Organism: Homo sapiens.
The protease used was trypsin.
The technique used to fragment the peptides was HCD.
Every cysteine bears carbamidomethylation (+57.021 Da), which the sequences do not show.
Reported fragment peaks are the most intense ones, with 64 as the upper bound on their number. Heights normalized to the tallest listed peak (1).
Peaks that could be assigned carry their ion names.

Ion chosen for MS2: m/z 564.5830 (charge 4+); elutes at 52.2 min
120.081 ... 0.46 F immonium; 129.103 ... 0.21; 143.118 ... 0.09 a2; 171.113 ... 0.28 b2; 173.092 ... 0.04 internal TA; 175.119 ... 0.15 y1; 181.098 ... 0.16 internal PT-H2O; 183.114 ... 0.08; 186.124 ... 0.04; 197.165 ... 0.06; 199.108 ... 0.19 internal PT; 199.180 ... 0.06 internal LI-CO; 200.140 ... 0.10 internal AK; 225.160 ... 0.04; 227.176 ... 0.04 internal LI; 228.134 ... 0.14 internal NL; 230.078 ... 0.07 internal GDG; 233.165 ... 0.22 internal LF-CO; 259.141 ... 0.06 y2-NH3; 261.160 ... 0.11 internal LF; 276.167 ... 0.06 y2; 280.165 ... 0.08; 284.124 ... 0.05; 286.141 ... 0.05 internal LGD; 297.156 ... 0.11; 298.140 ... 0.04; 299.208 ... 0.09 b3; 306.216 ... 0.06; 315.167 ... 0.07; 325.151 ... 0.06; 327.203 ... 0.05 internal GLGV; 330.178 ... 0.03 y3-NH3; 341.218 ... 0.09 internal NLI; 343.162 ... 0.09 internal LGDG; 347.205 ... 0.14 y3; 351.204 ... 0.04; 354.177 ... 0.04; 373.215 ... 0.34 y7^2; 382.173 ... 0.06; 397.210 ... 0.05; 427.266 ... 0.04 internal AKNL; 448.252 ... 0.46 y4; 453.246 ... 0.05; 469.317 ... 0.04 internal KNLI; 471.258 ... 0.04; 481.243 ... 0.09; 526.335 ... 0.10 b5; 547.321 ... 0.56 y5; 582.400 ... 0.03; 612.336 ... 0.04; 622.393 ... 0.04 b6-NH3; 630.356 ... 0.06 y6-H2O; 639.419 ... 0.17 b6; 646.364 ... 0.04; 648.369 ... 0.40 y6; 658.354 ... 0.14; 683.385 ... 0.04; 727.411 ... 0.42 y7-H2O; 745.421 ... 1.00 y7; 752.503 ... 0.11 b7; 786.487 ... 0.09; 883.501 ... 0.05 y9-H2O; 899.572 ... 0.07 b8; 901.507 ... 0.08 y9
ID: VAKNLILFLGDGLGVPTVTATR (almost certain, 99%)
PTMs: none
Theoretical neutral mass: 2254.3049 Da
Cleavages seen: 14 of 21
Protein match: Intestinal-type alkaline phosphatase (ALPI, P09923)
Position in protein: 51-72
Taxon: Homo sapiens
Precursor neutral mass: 2254.303 Da
Order not fixed by the main ion series: V1-A2, N4-L5, L9-L13, G14-V15